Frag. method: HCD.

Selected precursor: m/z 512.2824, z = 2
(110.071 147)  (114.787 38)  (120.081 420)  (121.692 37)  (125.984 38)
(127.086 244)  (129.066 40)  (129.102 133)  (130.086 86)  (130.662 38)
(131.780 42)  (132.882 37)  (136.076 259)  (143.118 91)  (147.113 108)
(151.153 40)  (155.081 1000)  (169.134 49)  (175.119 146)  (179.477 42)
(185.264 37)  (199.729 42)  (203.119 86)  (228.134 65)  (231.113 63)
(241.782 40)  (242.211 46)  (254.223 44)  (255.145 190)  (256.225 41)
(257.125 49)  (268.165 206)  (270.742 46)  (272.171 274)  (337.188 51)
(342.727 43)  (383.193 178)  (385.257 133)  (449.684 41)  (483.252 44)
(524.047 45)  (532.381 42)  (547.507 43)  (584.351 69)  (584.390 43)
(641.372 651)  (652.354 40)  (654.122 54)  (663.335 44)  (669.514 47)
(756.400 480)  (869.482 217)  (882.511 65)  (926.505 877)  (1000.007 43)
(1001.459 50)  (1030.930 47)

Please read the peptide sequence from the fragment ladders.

Precursor: m/z 512.2824; charge: 2+; neutral mass: 1022.550 Da.

y series, read from the C-terminus, starting from water plus a proton (19.018):
y1 175.119: +156.101 = R
y2 272.171: +97.052 = P
y3 385.257: +113.086 = L/I
y5 584.351: +199.094 = maybe A + Q; order not shown
y6 641.372: +57.021 = G
y7 756.400: +115.028 = D
y8 869.482: +113.082 = L/I
y9 926.505: +57.023 = G
MH+ minus the last y ion: 97.05 = P

b ladder as read from the N-terminus, with a proton (1.007) as the base:
b2 155.081: +154.074 = maybe G + P; order not shown
b3 268.165: +113.084 = L/I
b4 383.193: +115.028 = D

What the steps support is PGLDG{199.094}LPR; they leave the rest open. Leu and Ile weigh the same, so both are written L.

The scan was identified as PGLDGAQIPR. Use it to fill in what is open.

199.094 = AQ (calculated 199.096)
Peptide mass: 1022.551 Da (calculated).

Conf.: very strong, 99%
Assignments: {"127.086": "a2", "129.066": "int. GA", "155.081": "b2", "175.119": "y1", "255.145": "y2-NH3", "257.125": "int. GAQ", "268.165": "b3", "272.171": "y2", "383.193": "b4", "385.257": "y3", "584.351": "y5", "641.372": "y6", "756.400": "y7", "869.482": "y8", "926.505": "y9"}